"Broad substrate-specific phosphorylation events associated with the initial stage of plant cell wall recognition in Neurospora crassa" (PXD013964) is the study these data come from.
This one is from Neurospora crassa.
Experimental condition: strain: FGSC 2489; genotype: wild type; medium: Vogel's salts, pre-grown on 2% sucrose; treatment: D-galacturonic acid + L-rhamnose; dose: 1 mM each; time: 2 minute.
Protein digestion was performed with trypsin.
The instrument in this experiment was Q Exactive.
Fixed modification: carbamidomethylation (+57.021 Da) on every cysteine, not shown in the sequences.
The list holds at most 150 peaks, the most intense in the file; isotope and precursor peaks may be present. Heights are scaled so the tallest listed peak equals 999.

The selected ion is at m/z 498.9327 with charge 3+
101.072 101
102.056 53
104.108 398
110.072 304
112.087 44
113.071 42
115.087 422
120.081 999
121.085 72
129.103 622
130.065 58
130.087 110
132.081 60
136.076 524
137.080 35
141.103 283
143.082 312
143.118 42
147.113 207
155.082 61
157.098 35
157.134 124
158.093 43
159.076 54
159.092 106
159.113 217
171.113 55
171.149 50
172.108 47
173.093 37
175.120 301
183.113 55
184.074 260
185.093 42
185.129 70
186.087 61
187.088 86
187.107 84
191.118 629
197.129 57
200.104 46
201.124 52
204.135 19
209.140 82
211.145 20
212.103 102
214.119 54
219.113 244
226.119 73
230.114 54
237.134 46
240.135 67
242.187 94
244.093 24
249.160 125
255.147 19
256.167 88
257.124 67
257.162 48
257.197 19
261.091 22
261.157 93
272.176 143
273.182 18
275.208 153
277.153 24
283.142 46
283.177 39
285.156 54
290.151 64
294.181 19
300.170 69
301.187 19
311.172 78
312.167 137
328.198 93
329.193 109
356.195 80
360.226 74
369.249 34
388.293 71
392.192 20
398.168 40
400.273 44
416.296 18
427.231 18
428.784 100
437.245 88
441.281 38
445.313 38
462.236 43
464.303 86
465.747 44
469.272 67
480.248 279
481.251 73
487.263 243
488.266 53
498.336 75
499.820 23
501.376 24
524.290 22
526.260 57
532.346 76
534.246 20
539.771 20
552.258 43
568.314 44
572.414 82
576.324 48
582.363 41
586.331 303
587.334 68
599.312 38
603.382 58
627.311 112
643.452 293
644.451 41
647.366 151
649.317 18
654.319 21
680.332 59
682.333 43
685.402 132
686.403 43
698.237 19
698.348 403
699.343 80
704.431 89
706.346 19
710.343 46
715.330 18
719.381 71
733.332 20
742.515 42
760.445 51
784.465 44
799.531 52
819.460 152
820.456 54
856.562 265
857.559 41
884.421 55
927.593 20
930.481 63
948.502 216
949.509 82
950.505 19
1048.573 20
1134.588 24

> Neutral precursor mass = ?
1493.776 Da [(m/z − 1.00728) × 3].

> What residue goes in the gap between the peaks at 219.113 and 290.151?
The gap amounts to 71.038; the matching residue is alanine (A) at residue mass 71.037.

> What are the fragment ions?
  102.06 immonium E
  120.08 immonium F
  121.09 immonium F iso1
  129.10 y1-H2O
  130.09 y1-NH3
  147.11 y1
  191.12 a2
  212.10 int(AAS-H2O)
  219.11 b2
  230.11 int(AAS)
  257.20 y2-H2O
  275.21 y2
  290.15 b3
  388.29 y3
  445.31 y4
  465.75 y9-H2O++
  524.29 y10++
  532.35 y5
  603.38 y6
  704.43 y7
  819.46 y8
  820.46 y8 iso1
  948.50 y9
  949.51 y9 iso1
  950.51 y9 iso2

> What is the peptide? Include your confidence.
AFAASVEDTASGLKK
Estimated confidence: almost certain

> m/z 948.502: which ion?
The ion y9 accounts for m/z 948.502: the last 9 residues (EDTASGLKK), charge 1+.

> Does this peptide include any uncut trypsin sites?
1, located after K14.

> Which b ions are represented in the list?
b2 and b3.

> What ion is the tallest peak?
The annotation at m/z 120.081 is immonium F, which stands for the immonium ion of phenylalanine.